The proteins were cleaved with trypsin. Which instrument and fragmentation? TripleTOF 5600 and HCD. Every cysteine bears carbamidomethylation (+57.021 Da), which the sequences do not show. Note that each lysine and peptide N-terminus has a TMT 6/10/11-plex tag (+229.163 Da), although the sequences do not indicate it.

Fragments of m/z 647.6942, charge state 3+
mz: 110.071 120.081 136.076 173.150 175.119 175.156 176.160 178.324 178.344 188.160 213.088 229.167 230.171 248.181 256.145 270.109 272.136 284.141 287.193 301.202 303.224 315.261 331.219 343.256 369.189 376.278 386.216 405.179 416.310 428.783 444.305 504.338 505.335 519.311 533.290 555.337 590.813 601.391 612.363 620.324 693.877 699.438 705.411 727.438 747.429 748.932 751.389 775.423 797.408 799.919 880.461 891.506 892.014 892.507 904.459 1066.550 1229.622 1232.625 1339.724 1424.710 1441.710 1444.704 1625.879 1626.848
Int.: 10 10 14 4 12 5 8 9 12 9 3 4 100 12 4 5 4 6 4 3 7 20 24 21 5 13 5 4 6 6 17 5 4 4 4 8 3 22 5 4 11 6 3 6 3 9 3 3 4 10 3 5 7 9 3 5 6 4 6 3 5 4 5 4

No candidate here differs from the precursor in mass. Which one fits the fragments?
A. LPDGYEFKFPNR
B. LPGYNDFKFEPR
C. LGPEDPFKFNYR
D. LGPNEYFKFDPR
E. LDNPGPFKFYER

(A)

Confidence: 0.99
Assigned peaks: [(120.081, "F immonium"), (136.076, "Y immonium"), (175.119, "y1"), (230.171, "cleaved tag"), (270.109, "int PDG"), (272.136, "y2-NH3"), (315.261, "a1"), (343.256, "b1"), (369.189, "y3-NH3"), (386.216, "y3"), (519.311, "y6++"), (533.290, "y4"), (555.337, "b3"), (612.363, "b4"), (693.877, "y9++"), (747.429, "a5"), (751.389, "y10++"), (775.423, "b5"), (799.919, "y11++"), (904.459, "b6")]